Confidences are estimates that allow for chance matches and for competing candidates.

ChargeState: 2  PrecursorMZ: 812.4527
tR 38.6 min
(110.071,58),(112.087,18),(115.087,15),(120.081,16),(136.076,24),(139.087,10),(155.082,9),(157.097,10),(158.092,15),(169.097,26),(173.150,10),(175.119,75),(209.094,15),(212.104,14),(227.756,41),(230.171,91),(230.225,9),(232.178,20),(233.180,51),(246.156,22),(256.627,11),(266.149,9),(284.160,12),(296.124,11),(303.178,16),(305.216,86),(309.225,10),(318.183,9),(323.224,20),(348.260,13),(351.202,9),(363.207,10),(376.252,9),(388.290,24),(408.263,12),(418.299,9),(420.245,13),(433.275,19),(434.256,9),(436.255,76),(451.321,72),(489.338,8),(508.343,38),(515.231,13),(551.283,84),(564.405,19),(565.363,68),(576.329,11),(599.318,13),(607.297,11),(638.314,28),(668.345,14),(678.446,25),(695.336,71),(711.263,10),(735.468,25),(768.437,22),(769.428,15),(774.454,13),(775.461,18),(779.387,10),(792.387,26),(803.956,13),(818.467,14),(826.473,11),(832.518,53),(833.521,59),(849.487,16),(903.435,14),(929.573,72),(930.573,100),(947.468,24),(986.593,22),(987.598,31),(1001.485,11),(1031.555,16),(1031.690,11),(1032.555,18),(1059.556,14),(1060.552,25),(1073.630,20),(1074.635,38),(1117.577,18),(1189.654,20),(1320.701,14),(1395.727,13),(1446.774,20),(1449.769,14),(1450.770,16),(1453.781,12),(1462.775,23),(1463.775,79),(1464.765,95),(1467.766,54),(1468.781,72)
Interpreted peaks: 451.321 y1 | 508.343 y2 | 565.363 y3 | 678.446 y4 | 735.468 y5 | 832.518 y6 | 929.573 y7 | 986.593 y8 | 1073.630 y9 | 436.255 b1 | 551.283 b2 | 638.314 b3 | 695.336 b4 | 792.387 b5 | 1059.556 b8 | 408.263 a1 | 1031.555 a8 | 305.216 whole tag | 1032.555 a8 isotope
Best match: [TMTpro]-MN[Deamidated]SGPPGLGGK[TMTpro]
Confidence: near certain, 99%
Modifications: a TMTpro tag on the N-terminus, deamidation on N2 and a TMTpro tag on K11
Chemical formula: C58[13C]14H120N14[15N]4O21S
Calculated monoisotopic mass: 1622.8947 Da
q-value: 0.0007
Source protein: Ribosome biogenesis regulatory protein homolog (RRS1, Q15050)
Position in protein: 342-352
Taxon: Homo sapiens

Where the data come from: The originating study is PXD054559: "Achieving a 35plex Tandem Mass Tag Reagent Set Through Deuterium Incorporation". Sample source (organism): Homo sapiens. Sample details: material: cells. Peptides were produced with trypsin as the protease. Fragmentation method: HCD.